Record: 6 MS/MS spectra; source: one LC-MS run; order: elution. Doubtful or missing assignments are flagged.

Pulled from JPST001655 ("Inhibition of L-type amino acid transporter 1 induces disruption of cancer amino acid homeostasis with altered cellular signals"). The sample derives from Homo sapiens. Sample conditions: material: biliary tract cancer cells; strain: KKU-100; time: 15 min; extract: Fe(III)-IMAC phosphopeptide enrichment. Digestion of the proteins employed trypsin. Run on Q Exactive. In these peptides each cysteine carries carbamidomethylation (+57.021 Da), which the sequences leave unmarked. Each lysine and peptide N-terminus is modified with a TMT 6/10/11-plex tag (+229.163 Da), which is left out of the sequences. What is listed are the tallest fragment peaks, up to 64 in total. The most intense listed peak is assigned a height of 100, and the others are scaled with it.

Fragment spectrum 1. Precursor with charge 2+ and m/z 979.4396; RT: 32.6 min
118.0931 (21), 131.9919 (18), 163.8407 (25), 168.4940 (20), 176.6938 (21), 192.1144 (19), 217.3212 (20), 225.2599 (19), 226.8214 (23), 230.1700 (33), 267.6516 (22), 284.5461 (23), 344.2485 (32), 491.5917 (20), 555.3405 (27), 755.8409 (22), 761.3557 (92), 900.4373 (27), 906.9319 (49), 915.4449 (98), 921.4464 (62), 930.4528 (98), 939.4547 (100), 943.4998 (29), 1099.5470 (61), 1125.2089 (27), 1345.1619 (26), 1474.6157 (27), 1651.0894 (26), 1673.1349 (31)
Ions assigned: 230.1700 -> cleaved tag; 555.3405 -> b3-NH3+; 761.3557 -> y9+; 930.4528 -> prec-H3PO4++; 943.4998 -> b7+; 1099.5470 -> b9-H3PO4+; 1474.6157 -> y17-H3PO4+
Top hit: RSVCPGGSS[Phospho]PGSSSGGGR 60%; else none of these 40%

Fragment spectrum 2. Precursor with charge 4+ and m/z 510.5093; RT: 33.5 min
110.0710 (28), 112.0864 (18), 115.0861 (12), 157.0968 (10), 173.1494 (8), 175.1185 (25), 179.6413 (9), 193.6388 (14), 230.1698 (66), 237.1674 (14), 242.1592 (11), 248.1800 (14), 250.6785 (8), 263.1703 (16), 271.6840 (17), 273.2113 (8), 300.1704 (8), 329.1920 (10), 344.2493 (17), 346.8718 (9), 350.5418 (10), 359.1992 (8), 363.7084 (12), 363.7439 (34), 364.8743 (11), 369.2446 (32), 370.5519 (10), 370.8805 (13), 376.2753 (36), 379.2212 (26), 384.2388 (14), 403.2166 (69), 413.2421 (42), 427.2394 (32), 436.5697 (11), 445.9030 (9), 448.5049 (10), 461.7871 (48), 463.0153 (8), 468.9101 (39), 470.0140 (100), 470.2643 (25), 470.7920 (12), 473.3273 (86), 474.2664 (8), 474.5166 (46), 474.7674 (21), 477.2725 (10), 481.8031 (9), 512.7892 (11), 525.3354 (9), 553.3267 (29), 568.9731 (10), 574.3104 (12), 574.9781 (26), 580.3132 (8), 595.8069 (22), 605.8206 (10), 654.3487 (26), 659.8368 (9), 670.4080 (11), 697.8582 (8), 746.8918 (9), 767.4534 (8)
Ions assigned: 112.0864 -> R-NH3 immonium; 193.6388 -> b1++; 230.1698 -> cleaved tag; 237.1674 -> y2++; 376.2753 -> y1+; 427.2394 -> b6++; 473.3273 -> y2+; 553.3267 -> b3-NH3+; 670.4080 -> y4-H3PO4+
Top hit: RPSPGEM[Oxidation]RDQS[Phospho]PK 98%
Modified residues: oxidation on M7 and phosphorylation on S11 | Cleavages seen: 4 of 12 | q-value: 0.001 | Order not fixed by the main ion series: P2-E6, M7-S11

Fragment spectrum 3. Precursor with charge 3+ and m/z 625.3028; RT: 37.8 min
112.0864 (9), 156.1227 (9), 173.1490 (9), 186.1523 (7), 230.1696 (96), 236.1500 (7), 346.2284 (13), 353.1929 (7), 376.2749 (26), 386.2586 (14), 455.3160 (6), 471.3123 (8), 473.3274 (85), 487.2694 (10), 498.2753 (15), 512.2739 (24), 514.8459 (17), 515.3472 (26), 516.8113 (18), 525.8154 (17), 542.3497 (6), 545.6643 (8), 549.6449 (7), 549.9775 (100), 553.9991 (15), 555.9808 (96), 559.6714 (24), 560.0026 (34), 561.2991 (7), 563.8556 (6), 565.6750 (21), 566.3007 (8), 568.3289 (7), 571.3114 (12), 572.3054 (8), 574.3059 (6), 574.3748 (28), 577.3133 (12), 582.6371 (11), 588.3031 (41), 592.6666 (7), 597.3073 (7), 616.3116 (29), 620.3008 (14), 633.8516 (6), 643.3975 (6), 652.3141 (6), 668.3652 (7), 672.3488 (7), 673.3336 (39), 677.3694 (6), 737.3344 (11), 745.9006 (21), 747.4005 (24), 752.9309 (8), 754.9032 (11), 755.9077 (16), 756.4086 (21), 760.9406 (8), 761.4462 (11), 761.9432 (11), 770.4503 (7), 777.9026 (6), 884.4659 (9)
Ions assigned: 112.0864 -> R-NH3 immonium; 230.1696 -> cleaved tag; 376.2749 -> y1+; 455.3160 -> y2-H2O+; 473.3274 -> y2+; 487.2694 -> b3-CH4SO+; 542.3497 -> y3-H3PO4+; 616.3116 -> b4-CH4SO+; 652.3141 -> b10-H3PO4++; 673.3336 -> b5-CH4SO+; 737.3344 -> b5+
Top hit: M[Oxidation]SSEGPPRM[Oxidation]S[Phospho]PK 90%
Modified residues: oxidation on M1, oxidation on M9 and phosphorylation on S10 | Cleavages seen: 3 of 11 | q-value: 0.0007 | Order not fixed by the main ion series: M1-G5, P6-S10

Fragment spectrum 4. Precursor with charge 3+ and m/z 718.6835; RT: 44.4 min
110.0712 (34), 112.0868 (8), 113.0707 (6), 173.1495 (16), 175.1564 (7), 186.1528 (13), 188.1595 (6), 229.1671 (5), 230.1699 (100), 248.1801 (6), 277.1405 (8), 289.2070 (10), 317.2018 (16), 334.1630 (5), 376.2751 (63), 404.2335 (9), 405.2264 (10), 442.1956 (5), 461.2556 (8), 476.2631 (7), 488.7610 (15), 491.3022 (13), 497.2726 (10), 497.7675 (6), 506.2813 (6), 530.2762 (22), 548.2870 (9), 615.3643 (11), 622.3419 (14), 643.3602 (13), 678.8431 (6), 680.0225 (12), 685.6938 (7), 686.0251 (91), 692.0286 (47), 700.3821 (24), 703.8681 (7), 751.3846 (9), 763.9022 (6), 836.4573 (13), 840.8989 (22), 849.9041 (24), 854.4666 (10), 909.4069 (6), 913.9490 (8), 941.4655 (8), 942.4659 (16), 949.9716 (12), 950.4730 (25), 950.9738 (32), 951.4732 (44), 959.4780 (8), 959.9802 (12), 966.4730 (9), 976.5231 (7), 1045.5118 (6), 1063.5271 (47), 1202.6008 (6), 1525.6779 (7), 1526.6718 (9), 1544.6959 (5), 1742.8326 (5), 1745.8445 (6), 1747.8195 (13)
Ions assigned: 110.0712 -> H immonium; 112.0868 -> R-NH3 immonium; 230.1699 -> cleaved tag; 289.2070 -> a1+; 317.2018 -> b1+; 376.2751 -> y1+; 404.2335 -> b2+; 442.1956 -> internal PSQE; 461.2556 -> b3+; 491.3022 -> y2+; 497.2726 -> b8-H3PO4++; 530.2762 -> b4-H3PO4+; 622.3419 -> y3+; 643.3602 -> b5-H3PO4+; 678.8431 -> y9++; 686.0251 -> prec-H3PO4+++; 700.3821 -> b6-H3PO4+; 751.3846 -> y4+; 763.9022 -> y11++; 840.8989 -> b14-H3PO4++; 966.4730 -> y6+; 1045.5118 -> y7-H2O+; 1063.5271 -> y7+; 1202.6008 -> y8-NH3+
Top hit: SSGS[Phospho]LGHRPSQEMDK 99%
Modified residues: phosphorylation on S4 | Cleavages seen: 11 of 14 | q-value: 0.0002 | Order not fixed by the main ion series: L5-G6, H7-R8, S10-Q11

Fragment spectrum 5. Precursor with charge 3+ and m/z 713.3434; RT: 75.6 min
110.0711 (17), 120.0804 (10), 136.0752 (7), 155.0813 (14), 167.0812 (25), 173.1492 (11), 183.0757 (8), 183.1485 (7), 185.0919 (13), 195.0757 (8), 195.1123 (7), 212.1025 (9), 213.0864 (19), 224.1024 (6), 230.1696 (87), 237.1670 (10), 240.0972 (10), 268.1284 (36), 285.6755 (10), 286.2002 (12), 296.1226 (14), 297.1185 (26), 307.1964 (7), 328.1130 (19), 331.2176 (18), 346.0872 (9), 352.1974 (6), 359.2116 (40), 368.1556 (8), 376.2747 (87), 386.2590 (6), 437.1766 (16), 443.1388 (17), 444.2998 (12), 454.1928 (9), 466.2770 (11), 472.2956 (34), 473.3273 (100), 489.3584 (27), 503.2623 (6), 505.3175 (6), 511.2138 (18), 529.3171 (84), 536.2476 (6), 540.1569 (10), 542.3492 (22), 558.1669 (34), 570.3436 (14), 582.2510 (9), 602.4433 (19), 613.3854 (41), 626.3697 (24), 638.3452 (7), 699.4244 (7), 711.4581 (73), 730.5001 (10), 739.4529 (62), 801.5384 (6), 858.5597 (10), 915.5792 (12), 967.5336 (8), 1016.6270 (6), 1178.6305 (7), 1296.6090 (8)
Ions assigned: 155.0813 -> internal GP; 185.0919 -> internal PD-CO; 213.0864 -> internal PD; 230.1696 -> cleaved tag; 237.1670 -> y2++; 307.1964 -> y4-H3PO4++; 328.1130 -> internal PDD; 331.2176 -> a1+; 346.0872 -> internal DDD; 359.2116 -> b1+; 376.2747 -> y1+; 443.1388 -> internal PDDD; 444.2998 -> a2+; 472.2956 -> b2+; 473.3273 -> y2+; 529.3171 -> b3+; 542.3492 -> y3-H3PO4+; 558.1669 -> internal PDDDD; 613.3854 -> y4-H3PO4+; 626.3697 -> b4+; 711.4581 -> a5+; 739.4529 -> b5+; 1296.6090 -> b10+
Top hit: ELGPLPDDDDMAS[Phospho]PK 99%
Modified residues: phosphorylation on S13 | Cleavages seen: 8 of 14 | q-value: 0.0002 | Order not fixed by the main ion series: P6-D10, M11-S13

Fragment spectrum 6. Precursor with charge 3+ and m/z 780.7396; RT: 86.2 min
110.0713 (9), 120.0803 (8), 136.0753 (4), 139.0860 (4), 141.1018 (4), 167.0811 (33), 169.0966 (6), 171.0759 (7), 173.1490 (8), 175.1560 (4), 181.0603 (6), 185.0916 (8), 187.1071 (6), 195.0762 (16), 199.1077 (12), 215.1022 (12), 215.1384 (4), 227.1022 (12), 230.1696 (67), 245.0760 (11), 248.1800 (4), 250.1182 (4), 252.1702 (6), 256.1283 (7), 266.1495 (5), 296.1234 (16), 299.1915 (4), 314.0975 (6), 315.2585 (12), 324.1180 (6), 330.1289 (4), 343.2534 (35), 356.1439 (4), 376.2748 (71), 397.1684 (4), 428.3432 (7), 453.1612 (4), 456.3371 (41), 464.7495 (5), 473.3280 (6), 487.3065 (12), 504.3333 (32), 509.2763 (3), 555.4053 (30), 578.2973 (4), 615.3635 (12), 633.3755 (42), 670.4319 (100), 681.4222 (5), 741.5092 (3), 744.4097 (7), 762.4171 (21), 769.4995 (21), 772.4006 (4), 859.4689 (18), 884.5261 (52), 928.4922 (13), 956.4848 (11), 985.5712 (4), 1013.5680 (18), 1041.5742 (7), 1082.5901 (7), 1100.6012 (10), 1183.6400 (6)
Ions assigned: 187.1071 -> internal VD-CO; 199.1077 -> internal PE-CO; 215.1022 -> internal VD; 215.1384 -> internal TL; 227.1022 -> internal PE; 230.1696 -> cleaved tag; 245.0760 -> internal DE; 315.2585 -> a1+; 330.1289 -> internal DVD; 343.2534 -> b1+; 356.1439 -> internal PEE; 376.2748 -> y1+; 428.3432 -> a2+; 456.3371 -> b2+; 464.7495 -> y6-H3PO4++; 487.3065 -> y2-NH3+; 504.3333 -> y2+; 555.4053 -> b3+; 615.3635 -> y3-H2O+; 633.3755 -> y3+; 670.4319 -> b4+; 741.5092 -> a5+; 744.4097 -> y4-H2O+; 762.4171 -> y4+; 769.4995 -> b5+; 859.4689 -> y5+; 884.5261 -> b6+; 928.4922 -> y6-H3PO4+; 985.5712 -> a7+; 1013.5680 -> b7+; 1041.5742 -> y7-H3PO4+; 1082.5901 -> b8-H2O+; 1100.6012 -> b8+; 1183.6400 -> b9-H2O+
Top hit: LLVDVDESTLS[Phospho]PEEQK 99%
Modified residues: phosphorylation on S11 | Cleavages seen: 13 of 15 | Order not fixed by the main ion series: T9-S11